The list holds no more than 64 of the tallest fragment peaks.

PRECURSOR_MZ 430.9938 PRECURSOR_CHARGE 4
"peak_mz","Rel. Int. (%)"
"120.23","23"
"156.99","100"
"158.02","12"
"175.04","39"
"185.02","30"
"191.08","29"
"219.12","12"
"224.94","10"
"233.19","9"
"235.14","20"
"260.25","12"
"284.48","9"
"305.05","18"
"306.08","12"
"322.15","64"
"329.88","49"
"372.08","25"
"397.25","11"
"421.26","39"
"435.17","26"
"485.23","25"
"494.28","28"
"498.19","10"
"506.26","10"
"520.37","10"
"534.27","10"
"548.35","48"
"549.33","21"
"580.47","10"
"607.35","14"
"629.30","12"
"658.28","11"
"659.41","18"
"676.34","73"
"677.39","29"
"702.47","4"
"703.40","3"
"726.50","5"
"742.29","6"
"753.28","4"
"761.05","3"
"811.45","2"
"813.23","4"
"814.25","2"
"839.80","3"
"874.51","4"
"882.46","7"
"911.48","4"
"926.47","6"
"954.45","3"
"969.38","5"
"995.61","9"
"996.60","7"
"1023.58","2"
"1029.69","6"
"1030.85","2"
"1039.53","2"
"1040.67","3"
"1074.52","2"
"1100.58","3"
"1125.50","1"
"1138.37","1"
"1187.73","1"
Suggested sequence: FSHILQKDAFLVFR
P(correct): 0.99
Next best: none found
Modified residues: none
Molecular formula: C83H125N21O19
Theoretical neutral mass: 1719.9461 Da
Mass error: +0.0 ppm
Matched intensity: 39%
Bonds covered: 10 of 13
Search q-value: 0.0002
Observed mass: 1719.946 Da
Peak identities: 156.99 = y1-18; 175.04 = y1; 235.14 = b2; 305.05 = y2-17; 322.15 = y2; 372.08 = b3; 421.26 = y3; 485.23 = b4; 498.19 = y8^2; 534.27 = y4; 726.50 = b6; 969.38 = b8; 995.61 = y8; 996.60 = y8 iso1; 1040.67 = b9; 1187.73 = b10

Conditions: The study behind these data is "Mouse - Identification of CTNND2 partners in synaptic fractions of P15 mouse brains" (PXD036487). Material from Mus musculus was analysed. Brain subcellular fractionation gave CHAPS-solubilised synaptic membranes; co-IP used anti-CTNND2 or IgG cross-linked to protein G magnetic beads; on-bead trypsin/LysC digestion; C18 StageTip desalting; LC-MS/MS on an Orbitrap Fusion. Sample conditions: strain: Swiss; material: brain synaptic membrane fraction; time: postnatal day 15. Protein cleavage by trypsin. Instrument: Orbitrap Fusion (fragmentation by HCD). Low-resolution MS/MS; allow 0.5 m/z on fragment masses.